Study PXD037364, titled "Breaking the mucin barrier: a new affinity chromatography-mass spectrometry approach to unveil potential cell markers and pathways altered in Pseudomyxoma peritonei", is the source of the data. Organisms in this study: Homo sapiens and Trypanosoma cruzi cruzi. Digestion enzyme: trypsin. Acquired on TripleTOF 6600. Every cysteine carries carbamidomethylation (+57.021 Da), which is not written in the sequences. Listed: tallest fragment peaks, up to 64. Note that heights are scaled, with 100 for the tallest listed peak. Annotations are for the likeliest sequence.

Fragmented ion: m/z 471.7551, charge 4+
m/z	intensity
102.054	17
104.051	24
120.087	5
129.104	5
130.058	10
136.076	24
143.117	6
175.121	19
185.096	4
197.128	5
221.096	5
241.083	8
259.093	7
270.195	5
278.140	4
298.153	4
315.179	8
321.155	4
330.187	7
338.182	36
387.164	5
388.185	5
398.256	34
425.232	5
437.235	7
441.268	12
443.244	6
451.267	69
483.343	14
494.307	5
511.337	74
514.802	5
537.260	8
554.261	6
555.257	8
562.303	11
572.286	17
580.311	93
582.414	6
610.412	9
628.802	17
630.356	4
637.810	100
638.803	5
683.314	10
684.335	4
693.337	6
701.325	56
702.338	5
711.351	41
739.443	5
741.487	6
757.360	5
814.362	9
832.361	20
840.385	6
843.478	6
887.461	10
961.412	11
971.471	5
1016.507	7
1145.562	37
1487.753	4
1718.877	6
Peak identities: 175.121 y1, 270.195 b2, 330.187 y5(2+), 398.256 b3, 483.343 a4, 494.307 b4-NH3, 511.337 b4, 582.414 a5, 610.412 b5, 628.802 y10-H2O(2+), 637.810 y10(2+), 739.443 b6, 757.360 y6-NH3, 887.461 y7, 1016.507 y8, 1145.562 y9
Peptide matches:
1) RIQLVEEELDRAQER | 0.99
Modifications: none
Calculated monoisotopic mass: 1882.9861 Da
Mass error: +2.8 ppm
Bonds covered: 9 of 14
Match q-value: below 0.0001
Neutral mass: 1882.991 Da